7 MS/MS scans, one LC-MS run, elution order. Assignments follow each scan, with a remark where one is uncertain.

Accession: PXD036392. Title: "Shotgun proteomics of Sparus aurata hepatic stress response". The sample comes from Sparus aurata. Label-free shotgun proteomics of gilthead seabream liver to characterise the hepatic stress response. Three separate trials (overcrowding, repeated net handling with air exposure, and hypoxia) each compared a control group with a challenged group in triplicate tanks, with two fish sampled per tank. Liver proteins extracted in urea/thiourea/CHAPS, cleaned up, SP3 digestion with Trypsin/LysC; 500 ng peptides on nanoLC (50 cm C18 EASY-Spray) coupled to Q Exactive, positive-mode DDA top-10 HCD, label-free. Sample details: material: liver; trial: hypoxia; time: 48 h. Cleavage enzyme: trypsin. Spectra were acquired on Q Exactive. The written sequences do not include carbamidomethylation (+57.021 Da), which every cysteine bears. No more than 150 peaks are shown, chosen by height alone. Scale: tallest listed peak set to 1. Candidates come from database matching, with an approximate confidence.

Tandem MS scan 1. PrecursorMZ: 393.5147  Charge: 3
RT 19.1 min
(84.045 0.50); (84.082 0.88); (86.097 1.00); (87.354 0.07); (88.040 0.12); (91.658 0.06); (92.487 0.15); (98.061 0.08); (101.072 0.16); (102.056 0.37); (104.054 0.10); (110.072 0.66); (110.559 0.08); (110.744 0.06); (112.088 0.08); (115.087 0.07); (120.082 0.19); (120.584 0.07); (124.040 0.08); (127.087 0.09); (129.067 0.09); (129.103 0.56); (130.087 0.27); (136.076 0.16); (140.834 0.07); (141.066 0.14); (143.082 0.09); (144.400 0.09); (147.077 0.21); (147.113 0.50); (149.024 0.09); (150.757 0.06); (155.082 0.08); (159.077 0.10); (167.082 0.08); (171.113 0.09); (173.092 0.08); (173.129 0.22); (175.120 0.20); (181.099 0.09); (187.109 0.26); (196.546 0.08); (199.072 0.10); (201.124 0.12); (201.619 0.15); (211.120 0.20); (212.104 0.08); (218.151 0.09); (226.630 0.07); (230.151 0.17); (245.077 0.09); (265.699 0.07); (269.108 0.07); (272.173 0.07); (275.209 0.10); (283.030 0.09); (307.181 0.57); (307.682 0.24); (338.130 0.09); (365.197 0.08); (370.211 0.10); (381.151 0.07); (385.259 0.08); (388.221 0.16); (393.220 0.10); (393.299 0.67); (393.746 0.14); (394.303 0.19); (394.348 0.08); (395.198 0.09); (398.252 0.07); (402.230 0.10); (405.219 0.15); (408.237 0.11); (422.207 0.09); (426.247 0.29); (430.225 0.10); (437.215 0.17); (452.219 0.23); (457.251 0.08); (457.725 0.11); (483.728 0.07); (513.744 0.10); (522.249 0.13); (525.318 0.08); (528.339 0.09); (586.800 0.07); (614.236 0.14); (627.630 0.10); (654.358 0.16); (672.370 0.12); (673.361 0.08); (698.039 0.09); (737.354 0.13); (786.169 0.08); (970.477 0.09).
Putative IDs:
1. SSMHGGGLGTM[Oxidation]K: 90%
Calculated mass: 1177.5220 Da | Intensity explained: 35% | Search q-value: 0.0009 | Protein: Desmoplakin (DSP, A0A671Y523) | Protein positions: 56-67 | Organism: Sparus aurata | Neutral mass: 1177.522 Da
Fragment ions:
ion	m/z
y1	147.113
y3	395.198
y4	452.219
y9 2+	437.215
b7	614.236
y1-H2O	129.103
y1-NH3	130.087
y2-CH4SO	230.151
y4-CH4SO	388.221
y8-CH4SO	672.370
y9-CH4SO 2+	405.219
a2	147.077
Imm-K-NH3	84.082
Imm-L/I	86.097
Imm-M	104.054
Imm-H	110.072

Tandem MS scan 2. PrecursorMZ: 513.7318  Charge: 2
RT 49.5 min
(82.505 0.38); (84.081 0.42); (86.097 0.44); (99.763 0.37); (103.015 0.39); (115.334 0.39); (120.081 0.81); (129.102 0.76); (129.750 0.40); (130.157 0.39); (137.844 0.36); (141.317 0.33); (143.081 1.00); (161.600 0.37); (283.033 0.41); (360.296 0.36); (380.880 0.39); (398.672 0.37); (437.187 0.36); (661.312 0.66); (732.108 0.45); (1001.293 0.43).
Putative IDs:
1. MAYADPSSGK: 60%
Neutral mass: 1025.449 Da
Fragment ions:
ion	m/z
y7	661.312
b4	437.187
y1-H2O	129.102
Imm-K-NH3	84.081

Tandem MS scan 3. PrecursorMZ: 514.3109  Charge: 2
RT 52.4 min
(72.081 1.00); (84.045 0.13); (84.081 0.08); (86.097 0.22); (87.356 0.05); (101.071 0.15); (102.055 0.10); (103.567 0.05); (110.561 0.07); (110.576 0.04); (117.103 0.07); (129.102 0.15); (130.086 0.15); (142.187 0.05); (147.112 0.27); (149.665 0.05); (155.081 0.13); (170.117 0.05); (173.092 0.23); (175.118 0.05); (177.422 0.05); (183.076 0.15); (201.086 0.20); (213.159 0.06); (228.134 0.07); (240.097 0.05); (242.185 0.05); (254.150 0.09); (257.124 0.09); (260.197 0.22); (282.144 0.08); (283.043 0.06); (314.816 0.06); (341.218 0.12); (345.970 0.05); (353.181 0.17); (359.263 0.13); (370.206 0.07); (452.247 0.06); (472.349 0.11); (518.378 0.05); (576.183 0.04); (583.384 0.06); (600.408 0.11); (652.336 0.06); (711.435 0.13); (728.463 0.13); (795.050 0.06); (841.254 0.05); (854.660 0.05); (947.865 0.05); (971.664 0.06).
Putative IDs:
1. EAVQQLVIK: 99%
Calculated mass: 1026.6073 Da | Intensity explained: 72% | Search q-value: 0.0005 | Protein: N-myc downstream regulated 1a (NDRG1, A0A671YEM3) | Protein positions: 22-30 | Organism: Sparus aurata | Neutral mass: 1026.607 Da
Fragment ions:
ion	m/z
y1	147.112
y2	260.197
y3	359.263
y4	472.349
y5	600.408
y6	728.463
b2	201.086
y1-H2O	129.102
y1-NH3	130.086
y2-H2O	242.185
y5-NH3	583.384
y6-NH3	711.435
b2-H2O	183.076
b3-H2O	282.144
a1	102.055
a2	173.092
int LV	213.159
int VQ	228.134
int QQ	257.124
int QLV	341.218
int QQL	370.206
Imm-V	72.081
Imm-E-H2O	84.045
Imm-K-NH3	84.081
Imm-L/I	86.097
Imm-Q	101.071

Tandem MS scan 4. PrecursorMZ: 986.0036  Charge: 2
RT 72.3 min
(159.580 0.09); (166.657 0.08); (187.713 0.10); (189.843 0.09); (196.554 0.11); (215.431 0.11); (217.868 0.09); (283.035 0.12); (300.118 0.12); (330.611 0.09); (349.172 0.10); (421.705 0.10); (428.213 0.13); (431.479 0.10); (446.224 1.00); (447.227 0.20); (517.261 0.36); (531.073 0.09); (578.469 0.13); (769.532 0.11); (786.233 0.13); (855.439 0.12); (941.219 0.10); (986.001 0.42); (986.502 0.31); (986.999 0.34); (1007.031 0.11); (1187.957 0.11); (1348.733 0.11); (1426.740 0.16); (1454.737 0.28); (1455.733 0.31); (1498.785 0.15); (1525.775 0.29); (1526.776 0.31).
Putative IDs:
1. IENVNERWNSLVAPSDK: 90%
Calculated mass: 1969.9858 Da | Intensity explained: 68% | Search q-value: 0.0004 | Protein: Cytoplasmic aconitate hydratase (ACO1, A0A671UBX0) | Protein positions: 636-652 | Organism: Sparus aurata | Neutral mass: 1969.993 Da
Fragment ions:
ion	m/z
y3	349.172
y4	446.224
y5	517.261
b7	855.439
b12	1454.737
b13	1525.775
y4-H2O	428.213
a12	1426.740
parent 2+	986.001
int PSD	300.118
y4 iso1	447.227
parent 2+ iso1	986.502
parent 2+ iso2	986.999
b12 iso1	1455.733
b13 iso1	1526.776

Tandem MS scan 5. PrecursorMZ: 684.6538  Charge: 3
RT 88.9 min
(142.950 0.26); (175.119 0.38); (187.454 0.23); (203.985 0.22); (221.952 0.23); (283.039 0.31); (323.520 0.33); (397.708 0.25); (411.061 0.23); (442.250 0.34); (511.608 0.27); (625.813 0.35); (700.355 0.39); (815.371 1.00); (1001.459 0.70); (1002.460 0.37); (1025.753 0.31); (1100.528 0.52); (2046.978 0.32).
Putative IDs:
1. EGHYGSALHVWDWTTHR: 90%
Calculated mass: 2050.9398 Da | Intensity explained: 48% | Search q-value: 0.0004 | Protein: Methanethiol oxidase (SELENBP1, A0A671U4Y0) | Protein positions: 221-237 | Organism: Sparus aurata | Neutral mass: 2050.940 Da
Fragment ions:
ion	m/z
y1	175.119
y5	700.355
y7	1001.459
y8	1100.528
b8	815.371
y7 iso1	1002.460

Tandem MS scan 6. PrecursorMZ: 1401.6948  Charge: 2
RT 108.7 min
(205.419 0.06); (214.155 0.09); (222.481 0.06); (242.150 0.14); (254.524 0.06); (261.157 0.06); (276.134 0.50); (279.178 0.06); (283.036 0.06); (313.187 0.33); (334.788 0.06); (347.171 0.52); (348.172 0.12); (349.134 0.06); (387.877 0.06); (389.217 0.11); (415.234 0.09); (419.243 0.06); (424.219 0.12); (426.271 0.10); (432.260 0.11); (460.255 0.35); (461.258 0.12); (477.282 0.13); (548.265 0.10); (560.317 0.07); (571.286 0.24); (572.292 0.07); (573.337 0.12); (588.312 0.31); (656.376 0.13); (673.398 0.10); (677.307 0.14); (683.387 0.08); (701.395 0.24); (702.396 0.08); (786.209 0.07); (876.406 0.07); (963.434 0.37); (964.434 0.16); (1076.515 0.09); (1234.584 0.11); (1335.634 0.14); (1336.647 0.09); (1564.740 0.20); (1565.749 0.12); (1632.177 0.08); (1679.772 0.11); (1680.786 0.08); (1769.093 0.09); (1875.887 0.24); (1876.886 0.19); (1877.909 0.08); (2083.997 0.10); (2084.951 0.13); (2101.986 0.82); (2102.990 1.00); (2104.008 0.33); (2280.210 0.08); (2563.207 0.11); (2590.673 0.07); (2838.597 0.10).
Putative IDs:
1. FQALQIPEPVDTQTSAISAQEAESNK: 99%
Calculated mass: 2801.3719 Da | Intensity explained: 80% | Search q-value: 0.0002 | Neutral mass: 2801.375 Da
Fragment ions:
ion	m/z
y2	261.157
y5	548.265
y6	677.307
y8	876.406
y9	963.434
y10	1076.515
y12	1234.584
y13	1335.634
y15	1564.740
y16	1679.772
y18	1875.887
y20	2101.986
b2	276.134
b3	347.171
b4	460.255
b5	588.312
b6	701.395
y20-NH3	2084.951
b5-NH3	571.286
b6-H2O	683.387
a4	432.260
a5	560.317
a6	673.398
int LQ-CO	214.155
int LQ	242.150
int QAL	313.187
int ALQI	426.271
b3 iso1	348.172
b4 iso1	461.258
b5-NH3 iso1	572.292
b6 iso1	702.396
y9 iso1	964.434
y13 iso1	1336.647
y15 iso1	1565.749
y16 iso1	1680.786
y18 iso1	1876.886
y20 iso1	2102.990
y20 iso2	2104.008

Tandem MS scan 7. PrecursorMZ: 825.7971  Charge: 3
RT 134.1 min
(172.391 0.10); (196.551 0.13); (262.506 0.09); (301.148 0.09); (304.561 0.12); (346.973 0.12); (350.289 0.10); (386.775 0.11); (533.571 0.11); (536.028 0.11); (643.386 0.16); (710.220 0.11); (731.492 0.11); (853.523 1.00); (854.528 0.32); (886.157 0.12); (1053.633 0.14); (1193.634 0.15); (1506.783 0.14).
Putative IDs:
1. SGGVIVLVGHGSEMVTVPLINAAVR: 60%
Neutral mass: 2474.369 Da
Fragment ions:
ion	m/z
y6	643.386
y8	853.523
y10	1053.633
b4	301.148
y8 iso1	854.528